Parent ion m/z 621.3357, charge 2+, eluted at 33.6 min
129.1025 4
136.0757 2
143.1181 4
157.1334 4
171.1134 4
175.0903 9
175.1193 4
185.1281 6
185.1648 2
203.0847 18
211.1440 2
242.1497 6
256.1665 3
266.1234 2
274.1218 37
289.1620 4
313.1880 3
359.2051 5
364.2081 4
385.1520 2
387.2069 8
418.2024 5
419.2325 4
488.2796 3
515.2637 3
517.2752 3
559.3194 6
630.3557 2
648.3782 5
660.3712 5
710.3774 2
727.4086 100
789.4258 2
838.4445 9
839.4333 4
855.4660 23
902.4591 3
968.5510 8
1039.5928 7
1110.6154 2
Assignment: MAALQPLVEGGR (firm)
Modified residues: none
Formula: C53H92N16O16S
Theoretical neutral mass: 1240.6598 Da
Precursor error: -2.4 ppm
Matched intensity: 84%
Bond coverage: 10 of 11
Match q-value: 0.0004
Observed mass: 1240.657 Da
Identified fragments:
  157.1334 int(AL-CO)
  175.0903 a_2+
  175.1193 y_1+
  185.1281 int(AL)
  203.0847 b_2+
  211.1440 int(PL)
  242.1497 int(LQ)
  256.1665 int(AAL)
  274.1218 b_3+
  289.1620 y_3+
  313.1880 int(ALQ)
  364.2081 y_7++
  387.2069 b_4+
  418.2024 y_4+
  419.2325 y_8-H2O++
  515.2637 b_5+
  517.2752 y_5+
  630.3557 y_6+
  710.3774 y_7-NH3+
  727.4086 y_7+
  838.4445 y_8-NH3+
  855.4660 y_8+
  968.5510 y_9+
  1039.5928 y_10+
  1110.6154 y_11+
Likely co-fragmented peptide: VAVLHQPVLNQTAEAIR, 3+, precursor 620.36. Ions: b_2+ 171.1134, y_4+ 488.2796, y_5+ 559.3194, b_6+ 648.3782, y_6+ 660.3712

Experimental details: Sample details: organism: Mycobacterium smegmatis; material: cell lysate immunoprecipitate; treatment: anti-FLAG pull-down; time: 12 h growth. The peptides come from proteins digested with trypsin. Data were collected with HCD fragmentation on orbitrap.